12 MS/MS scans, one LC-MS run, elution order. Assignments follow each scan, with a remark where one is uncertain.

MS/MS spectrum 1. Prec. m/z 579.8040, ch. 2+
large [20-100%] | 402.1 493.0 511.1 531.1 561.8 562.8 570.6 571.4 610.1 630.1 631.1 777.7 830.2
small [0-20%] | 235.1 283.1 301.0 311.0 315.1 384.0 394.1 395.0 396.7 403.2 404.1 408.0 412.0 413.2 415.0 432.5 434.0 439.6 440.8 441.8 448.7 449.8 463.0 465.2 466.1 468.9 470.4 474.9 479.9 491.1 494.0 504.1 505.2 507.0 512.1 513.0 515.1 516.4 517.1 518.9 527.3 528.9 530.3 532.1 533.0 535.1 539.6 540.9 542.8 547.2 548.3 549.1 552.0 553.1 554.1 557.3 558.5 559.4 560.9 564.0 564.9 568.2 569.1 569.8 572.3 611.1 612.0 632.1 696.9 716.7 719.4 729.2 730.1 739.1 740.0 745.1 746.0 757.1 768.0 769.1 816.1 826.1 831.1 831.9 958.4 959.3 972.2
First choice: EAGATVVESPAK
Certainty: firm, 99%
Could also be: nothing close
Bond coverage: 7 of 11; Observed mass: 1157.593 Da
Matched peaks: 301.0 a4; 311.0 b4-H2O; 315.1 y3; 384.0 y4-H2O; 402.1 y4; 403.2 y4 isotope; 412.0 b5-H2O; 413.2 b5-H2O isotope; 511.1 b6-H2O; 512.1 b6-H2O isotope; 528.9 b6; 531.1 y5; 532.1 y5 isotope; 570.6 precursor-H2O++; 610.1 b7-H2O; 611.1 b7-H2O isotope; 630.1 y6; 631.1 y6 isotope; 729.2 y7; 739.1 b8-H2O; 740.0 b8-H2O isotope; 757.1 b8; 830.2 y8; 831.1 y8 isotope; 958.4 y10; 959.3 y10 isotope

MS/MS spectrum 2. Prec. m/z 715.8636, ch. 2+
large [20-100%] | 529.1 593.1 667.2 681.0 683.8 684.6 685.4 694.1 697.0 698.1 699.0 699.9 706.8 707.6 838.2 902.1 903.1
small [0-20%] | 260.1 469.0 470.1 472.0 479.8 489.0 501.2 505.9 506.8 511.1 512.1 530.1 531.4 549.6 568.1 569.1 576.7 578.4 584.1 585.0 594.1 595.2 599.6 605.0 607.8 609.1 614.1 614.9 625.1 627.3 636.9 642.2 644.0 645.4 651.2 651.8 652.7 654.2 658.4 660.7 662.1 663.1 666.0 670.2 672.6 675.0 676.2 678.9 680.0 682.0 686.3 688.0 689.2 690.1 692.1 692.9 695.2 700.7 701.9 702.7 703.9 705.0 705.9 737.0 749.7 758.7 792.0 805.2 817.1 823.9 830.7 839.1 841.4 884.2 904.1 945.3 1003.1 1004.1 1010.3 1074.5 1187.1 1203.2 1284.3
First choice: KVEATPPDGM[+15.9949]ELK
Certainty: firm, 99%
Could also be: nothing close
Bond coverage: 7 of 12; Observed mass: 1429.713 Da
Matched peaks: 260.1 y2; 501.2 a5; 511.1 b5-H2O; 529.1 b5; 593.1 y5; 594.1 y5 isotope; 609.1 b6-NH3; 651.8 y12++; 706.8 precursor-H2O++; 805.2 y7; 838.2 b8; 839.1 b8 isotope; 884.2 y8-H2O; 902.1 y8; 903.1 y8 isotope; 1003.1 y9; 1203.2 y11

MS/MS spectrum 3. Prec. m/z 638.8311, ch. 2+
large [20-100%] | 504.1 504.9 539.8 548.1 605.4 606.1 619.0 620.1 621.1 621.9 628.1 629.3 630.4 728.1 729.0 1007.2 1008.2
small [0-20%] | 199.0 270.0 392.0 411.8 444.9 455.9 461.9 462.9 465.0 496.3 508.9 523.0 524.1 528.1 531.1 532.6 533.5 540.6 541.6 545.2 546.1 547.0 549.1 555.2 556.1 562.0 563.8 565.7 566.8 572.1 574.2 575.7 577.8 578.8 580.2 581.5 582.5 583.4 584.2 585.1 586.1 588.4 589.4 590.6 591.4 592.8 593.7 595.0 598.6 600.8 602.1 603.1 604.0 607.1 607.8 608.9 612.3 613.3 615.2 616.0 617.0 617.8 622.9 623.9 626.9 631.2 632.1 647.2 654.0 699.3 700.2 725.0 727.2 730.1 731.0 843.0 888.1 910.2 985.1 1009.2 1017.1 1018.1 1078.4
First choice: TPAPGQAVYSASK
Certainty: good, 95%
Could also be: nothing close
Bond coverage: 6 of 12; Observed mass: 1275.648 Da
Matched peaks: 199.0 b2; 270.0 b3; 392.0 y4; 504.1 y10++; 539.8 y11++; 555.2 y5; 725.0 y7; 910.2 y9; 1007.2 y10; 1008.2 y10 isotope; 1078.4 y11

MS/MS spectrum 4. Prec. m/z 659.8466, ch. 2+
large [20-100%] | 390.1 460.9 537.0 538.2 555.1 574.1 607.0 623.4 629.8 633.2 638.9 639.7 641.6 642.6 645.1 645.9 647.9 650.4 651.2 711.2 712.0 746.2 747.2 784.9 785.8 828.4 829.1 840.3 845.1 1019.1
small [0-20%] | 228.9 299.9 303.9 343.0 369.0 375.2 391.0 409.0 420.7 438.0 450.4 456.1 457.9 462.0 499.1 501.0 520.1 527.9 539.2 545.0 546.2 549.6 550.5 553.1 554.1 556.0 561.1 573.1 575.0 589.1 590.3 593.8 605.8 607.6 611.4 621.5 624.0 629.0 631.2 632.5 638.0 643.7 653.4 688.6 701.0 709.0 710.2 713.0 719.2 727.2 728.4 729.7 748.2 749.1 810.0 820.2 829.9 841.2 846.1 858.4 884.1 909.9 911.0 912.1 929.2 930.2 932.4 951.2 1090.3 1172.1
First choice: EVASSVTAIANEK
Certainty: firm, 99%
Could also be: nothing close
Bond coverage: 9 of 12; Observed mass: 1317.679 Da
Matched peaks: 228.9 b2; 299.9 b3; 369.0 b4-H2O; 390.1 y3; 391.0 y3 isotope; 456.1 b5-H2O; 460.9 y4; 462.0 y4 isotope; 555.1 b6-H2O; 556.0 b6-H2O isotope; 573.1 b6; 574.1 y5; 575.0 y5 isotope; 645.1 y6; 650.4 precursor-H2O++; 727.2 b8-H2O; 746.2 y7; 747.2 y7 isotope; 840.3 b9-H2O; 841.2 b9-H2O isotope; 845.1 y8; 846.1 y8 isotope; 858.4 b9; 929.2 b10; 932.4 y9; 1019.1 y10; 1090.3 y11

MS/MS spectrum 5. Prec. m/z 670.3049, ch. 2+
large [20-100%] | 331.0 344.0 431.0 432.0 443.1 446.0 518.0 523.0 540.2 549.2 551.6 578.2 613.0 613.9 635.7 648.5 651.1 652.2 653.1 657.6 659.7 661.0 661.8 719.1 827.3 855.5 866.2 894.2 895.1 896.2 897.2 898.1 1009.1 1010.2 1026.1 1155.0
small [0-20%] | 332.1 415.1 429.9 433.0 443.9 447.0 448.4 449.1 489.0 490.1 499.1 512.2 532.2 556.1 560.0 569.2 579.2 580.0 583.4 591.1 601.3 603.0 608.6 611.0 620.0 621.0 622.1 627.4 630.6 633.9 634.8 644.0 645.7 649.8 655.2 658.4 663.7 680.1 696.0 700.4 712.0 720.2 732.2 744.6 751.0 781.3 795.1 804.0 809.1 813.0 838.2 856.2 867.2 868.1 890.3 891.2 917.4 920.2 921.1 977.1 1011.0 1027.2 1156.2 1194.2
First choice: ALEC[+57.0215]FC[+57.0215]LDPSK
Certainty: firm, 99%
Could also be: nothing close
Bond coverage: 6 of 10; Observed mass: 1338.595 Da
Matched peaks: 331.0 y3; 446.0 y4; 447.0 y4 isotope; 578.2 y9++; 603.0 b5-H2O; 661.0 precursor-H2O++; 719.1 y6; 720.2 y6 isotope; 866.2 y7; 867.2 y7 isotope; 894.2 b7; 895.1 b7 isotope; 1009.1 b8; 1010.2 b8 isotope; 1026.1 y8; 1027.2 y8 isotope

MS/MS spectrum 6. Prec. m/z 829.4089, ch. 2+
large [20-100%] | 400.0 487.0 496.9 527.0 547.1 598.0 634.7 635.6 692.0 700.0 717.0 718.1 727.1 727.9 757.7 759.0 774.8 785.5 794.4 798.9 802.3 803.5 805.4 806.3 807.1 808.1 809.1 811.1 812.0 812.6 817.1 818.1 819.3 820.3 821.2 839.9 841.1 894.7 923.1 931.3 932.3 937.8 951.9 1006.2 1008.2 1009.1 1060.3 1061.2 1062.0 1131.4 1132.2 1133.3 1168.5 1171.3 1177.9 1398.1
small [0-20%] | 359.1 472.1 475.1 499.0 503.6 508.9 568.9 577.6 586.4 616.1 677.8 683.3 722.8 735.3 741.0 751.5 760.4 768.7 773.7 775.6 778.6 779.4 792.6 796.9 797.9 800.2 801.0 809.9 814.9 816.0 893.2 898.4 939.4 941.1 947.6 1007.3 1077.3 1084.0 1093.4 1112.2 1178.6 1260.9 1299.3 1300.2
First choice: [+42.0106]-TMDHAELTTEQVLK
Certainty: firm, 99%
Could also be: nothing close
Bond coverage: 10 of 13; Observed mass: 1656.803 Da
Matched peaks: 359.1 y3; 487.0 y4; 499.0 a4; 508.9 b4-H2O; 527.0 b4; 598.0 b5; 616.1 y5; 634.7 y11++; 727.1 b6; 757.7 y13++; 818.1 y7; 820.3 precursor-H2O++; 923.1 b8-H2O; 931.3 y8; 932.3 y8 isotope; 941.1 b8; 1060.3 y9; 1061.2 y9 isotope; 1131.4 y10; 1132.2 y10 isotope; 1171.3 b10; 1299.3 b11

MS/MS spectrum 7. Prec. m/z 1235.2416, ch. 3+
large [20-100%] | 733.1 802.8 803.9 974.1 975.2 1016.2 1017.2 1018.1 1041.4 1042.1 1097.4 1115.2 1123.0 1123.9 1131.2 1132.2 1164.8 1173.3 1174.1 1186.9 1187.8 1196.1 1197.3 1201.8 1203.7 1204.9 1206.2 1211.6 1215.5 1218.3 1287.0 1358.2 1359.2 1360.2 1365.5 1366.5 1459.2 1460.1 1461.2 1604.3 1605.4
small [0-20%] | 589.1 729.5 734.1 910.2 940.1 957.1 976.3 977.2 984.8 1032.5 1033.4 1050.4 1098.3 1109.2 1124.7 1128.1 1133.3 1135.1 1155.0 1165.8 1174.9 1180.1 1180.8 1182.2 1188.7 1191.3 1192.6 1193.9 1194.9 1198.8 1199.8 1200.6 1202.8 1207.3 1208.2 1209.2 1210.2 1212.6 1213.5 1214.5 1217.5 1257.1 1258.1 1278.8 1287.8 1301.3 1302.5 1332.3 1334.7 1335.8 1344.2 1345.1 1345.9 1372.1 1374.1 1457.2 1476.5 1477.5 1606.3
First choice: APYQNTQGNPGESDPNNTTIFVGGLDPSVSDDQLR
Certainty: good, 90%
Could also be: nothing close
Bond coverage: 11 of 34; Observed mass: 3702.703 Da
Matched peaks: 733.1 y6; 734.1 y6 isotope; 957.1 b9-NH3; 974.1 b9; 975.2 b9 isotope; 1016.2 y9; 1041.4 b20-H2O++; 1050.4 b20++; 1123.0 y21++; 1123.9 b21++; 1128.1 b11; 1131.2 y10; 1132.2 y10 isotope; 1173.3 b22++; 1201.8 b23++; 1257.1 b12; 1258.1 b12 isotope; 1287.0 b25++; 1301.3 y12; 1302.5 y12 isotope; 1344.2 b13 or b26++; 1358.2 y13; 1359.2 y13 isotope; 1365.5 y26++; 1457.2 y14; 1459.2 b14; 1460.1 b14 isotope; 1604.3 y15; 1605.4 y15 isotope

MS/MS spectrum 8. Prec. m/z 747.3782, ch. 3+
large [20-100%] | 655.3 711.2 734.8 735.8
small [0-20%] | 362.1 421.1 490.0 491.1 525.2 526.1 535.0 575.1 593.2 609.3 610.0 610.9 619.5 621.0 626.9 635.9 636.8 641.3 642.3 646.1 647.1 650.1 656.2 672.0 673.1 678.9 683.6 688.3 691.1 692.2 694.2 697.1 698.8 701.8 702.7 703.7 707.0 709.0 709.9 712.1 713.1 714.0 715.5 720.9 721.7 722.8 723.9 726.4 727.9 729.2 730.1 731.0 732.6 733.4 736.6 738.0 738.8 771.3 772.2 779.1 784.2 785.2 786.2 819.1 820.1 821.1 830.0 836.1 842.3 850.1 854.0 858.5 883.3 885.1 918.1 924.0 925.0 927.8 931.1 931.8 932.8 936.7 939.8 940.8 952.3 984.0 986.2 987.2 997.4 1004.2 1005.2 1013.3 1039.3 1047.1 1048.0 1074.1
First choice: FAEHNNLGSPVAALFFYSQK
Certainty: firm, 98%
Could also be: nothing close
Bond coverage: 6 of 19; Observed mass: 2239.113 Da
Matched peaks: 619.5 b12++; 635.9 y11++; 711.2 b14++; 785.2 b15++; 858.5 b16++; 939.8 b17++

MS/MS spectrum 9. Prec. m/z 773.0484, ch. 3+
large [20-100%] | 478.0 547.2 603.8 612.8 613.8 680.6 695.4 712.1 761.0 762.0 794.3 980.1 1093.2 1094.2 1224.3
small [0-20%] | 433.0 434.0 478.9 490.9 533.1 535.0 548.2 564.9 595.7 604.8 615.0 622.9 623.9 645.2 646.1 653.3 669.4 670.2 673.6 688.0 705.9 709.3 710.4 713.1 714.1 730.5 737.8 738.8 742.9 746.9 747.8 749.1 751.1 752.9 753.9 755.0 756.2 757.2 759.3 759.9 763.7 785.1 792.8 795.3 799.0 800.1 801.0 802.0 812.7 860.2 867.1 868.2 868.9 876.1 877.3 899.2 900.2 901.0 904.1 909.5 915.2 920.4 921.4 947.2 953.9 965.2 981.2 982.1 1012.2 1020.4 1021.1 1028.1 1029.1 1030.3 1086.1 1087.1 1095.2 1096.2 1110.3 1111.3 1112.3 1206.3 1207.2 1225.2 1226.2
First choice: LAMQEFM[+15.9949]ILPVGATSFSEAMK
Certainty: tentative, 50%
Could also be: LAM[+15.9949]QEFMILPVGATSFSEAMK, speculative, 35%
The site of the modification is ambiguous.
Observed mass: 2316.123 Da
Matched peaks for the leading candidate: 478.0 y4; 478.9 y4 isotope; 547.2 b9++; 564.9 y5; 595.7 b10++; 612.8 y12++; 645.2 b11++; 673.6 b12++; 709.3 b13++; 712.1 y6; 794.3 b15-H2O++; 799.0 y7; 800.1 y7 isotope; 867.1 b7; 900.2 y8; 901.0 y8 isotope; 920.4 b17++; 980.1 b8; 981.2 b8 isotope; 1020.4 b19++; 1028.1 y10; 1029.1 y10 isotope; 1093.2 b9; 1224.3 y12; 1225.2 y12 isotope

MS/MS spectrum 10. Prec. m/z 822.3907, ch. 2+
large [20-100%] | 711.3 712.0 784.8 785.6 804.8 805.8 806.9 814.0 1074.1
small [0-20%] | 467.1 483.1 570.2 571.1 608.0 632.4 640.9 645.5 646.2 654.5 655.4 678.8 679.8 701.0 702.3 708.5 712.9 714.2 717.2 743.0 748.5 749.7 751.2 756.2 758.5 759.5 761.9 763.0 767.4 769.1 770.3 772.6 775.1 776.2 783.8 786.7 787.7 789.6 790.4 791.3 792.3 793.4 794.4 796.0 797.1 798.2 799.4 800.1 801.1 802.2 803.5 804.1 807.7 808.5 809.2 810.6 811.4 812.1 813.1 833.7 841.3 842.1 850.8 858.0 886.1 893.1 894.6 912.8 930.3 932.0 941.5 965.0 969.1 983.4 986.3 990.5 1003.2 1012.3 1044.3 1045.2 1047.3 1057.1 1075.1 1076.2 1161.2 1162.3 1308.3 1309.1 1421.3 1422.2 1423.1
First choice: LFNGNEEQAASFLFG
Certainty: good, 90%
Could also be: nothing close
Bond coverage: 7 of 14; Observed mass: 1642.767 Da
Matched peaks: 483.1 y4; 570.2 y5; 712.0 y7; 712.9 y7 isotope; 804.1 b7; 813.1 precursor-H2O++; 932.0 b8; 986.3 b9-NH3; 1003.2 b9; 1074.1 b10; 1075.1 b10 isotope; 1161.2 b11; 1162.3 b11 isotope; 1308.3 b12; 1309.1 b12 isotope; 1421.3 b13; 1422.2 b13 isotope

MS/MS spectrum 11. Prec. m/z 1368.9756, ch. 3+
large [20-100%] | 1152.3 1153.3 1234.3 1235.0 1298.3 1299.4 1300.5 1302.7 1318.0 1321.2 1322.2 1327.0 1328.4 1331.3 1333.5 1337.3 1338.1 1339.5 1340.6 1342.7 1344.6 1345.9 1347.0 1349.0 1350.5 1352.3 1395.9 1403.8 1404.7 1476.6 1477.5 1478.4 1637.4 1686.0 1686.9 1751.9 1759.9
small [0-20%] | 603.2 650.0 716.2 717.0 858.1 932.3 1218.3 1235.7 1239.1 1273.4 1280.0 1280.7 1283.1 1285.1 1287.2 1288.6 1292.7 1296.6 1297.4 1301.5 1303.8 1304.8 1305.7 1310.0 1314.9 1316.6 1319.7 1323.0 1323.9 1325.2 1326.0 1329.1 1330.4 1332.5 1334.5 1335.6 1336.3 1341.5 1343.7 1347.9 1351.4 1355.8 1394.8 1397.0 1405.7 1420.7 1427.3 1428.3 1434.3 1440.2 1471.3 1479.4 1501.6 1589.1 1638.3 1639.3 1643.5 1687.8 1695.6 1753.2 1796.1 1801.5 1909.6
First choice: AATSGQAFPQC[+57.0215]VFDHWDM[+15.9949]LSSDPLEPGSQAAAIVTDIR
Certainty: good, 90%
Could also be: nothing close
Bond coverage: 8 of 37; Observed mass: 4103.905 Da
Matched peaks: 603.2 y5; 650.0 y13++; 1280.7 y13-H2O; 1283.1 b23++; 1339.5 b24++; 1403.8 b25++; 1695.6 b32++; 1751.9 b33++; 1759.9 y31++; 1801.5 b34++; 1909.6 b36++

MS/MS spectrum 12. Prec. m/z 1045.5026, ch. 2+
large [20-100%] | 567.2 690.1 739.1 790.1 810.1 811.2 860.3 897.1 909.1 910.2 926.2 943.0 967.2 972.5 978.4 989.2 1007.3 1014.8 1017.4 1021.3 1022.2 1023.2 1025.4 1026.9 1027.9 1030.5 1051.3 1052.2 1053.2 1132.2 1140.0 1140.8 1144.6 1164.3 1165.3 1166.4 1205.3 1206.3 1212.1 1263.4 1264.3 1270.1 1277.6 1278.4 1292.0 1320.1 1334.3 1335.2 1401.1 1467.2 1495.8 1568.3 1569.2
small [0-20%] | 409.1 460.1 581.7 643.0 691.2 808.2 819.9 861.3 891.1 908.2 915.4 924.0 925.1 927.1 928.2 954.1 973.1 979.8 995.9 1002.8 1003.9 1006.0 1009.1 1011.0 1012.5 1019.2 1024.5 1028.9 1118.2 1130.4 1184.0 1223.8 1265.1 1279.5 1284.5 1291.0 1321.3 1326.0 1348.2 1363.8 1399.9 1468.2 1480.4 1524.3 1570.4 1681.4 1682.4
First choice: GFGFITFDSEEAVDDLLSK
Certainty: good, 90%
Could also be: nothing close
Bond coverage: 8 of 18; Observed mass: 2088.991 Da
Matched peaks: 409.1 b4; 460.1 y4; 690.1 y6; 691.2 y6 isotope; 860.3 y8; 861.3 y8 isotope; 954.1 b9-H2O; 989.2 y9; 1118.2 y10; 1205.3 y11; 1568.3 y14; 1569.2 y14 isotope; 1681.4 y15; 1682.4 y15 isotope

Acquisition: Cleaved with trypsin. MS2 fragmentation method: CID. Fragment m/z values are accurate only to about 0.5.